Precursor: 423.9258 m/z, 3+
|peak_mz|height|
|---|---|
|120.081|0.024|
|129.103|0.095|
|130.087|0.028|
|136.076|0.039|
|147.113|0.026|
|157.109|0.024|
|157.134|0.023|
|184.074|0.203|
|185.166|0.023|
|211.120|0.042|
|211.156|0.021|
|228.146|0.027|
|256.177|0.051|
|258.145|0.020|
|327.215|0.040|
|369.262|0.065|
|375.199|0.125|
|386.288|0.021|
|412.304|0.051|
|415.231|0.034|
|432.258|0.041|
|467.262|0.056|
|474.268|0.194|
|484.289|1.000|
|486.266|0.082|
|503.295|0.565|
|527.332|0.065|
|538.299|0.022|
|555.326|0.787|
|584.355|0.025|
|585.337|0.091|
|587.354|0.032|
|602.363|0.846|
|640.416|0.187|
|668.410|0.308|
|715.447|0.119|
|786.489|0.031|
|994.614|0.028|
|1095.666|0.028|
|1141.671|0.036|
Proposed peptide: RVLDALVAREK
How sure: very strong
Modified residues: none; Chemical formula: C55H100N18O16; Theoretical neutral mass: 1268.7565 Da; Mass error: -0.7 ppm; Intensity explained: 84%; Cleavages seen: 9 of 10; From protein: Trafficking protein particle complex subunit 5 (TRAPPC5, Q8IUR0); Location: 64-74; Protein's organism: Homo sapiens; Precursor neutral mass: 1268.756 Da; Residues the ladder does not order: R1-V2
Peak assignments: 147.113 [y1], 432.258 [y3], 503.295 [y4], 602.363 [y5], 715.447 [y6], 786.489 [y7], 256.177 [b2], 369.262 [b3], 484.289 [b4], 555.326 [b5], 668.410 [b6], 994.614 [b9], 129.103 [y1-H2O], 130.087 [y1-NH3], 258.145 [y2-H2O], 415.231 [y3-NH3], 486.266 [y4-NH3], 584.355 [y5-H2O], 585.337 [y5-NH3], 467.262 [b4-NH3], 538.299 [b5-NH3], 527.332 [a5], 640.416 [a6], 228.146 [int(AR)], 327.215 [int(VAR)]

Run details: Sample species: Homo sapiens. Sample details: material: lung tumor tissue; clinical group: non-small cell lung carcinoma; extract: MHC class I immunoprecipitation (W6/32), eluted peptides. Digestion enzyme: none used. The mass spectrometer used for acquisition was orbitrap.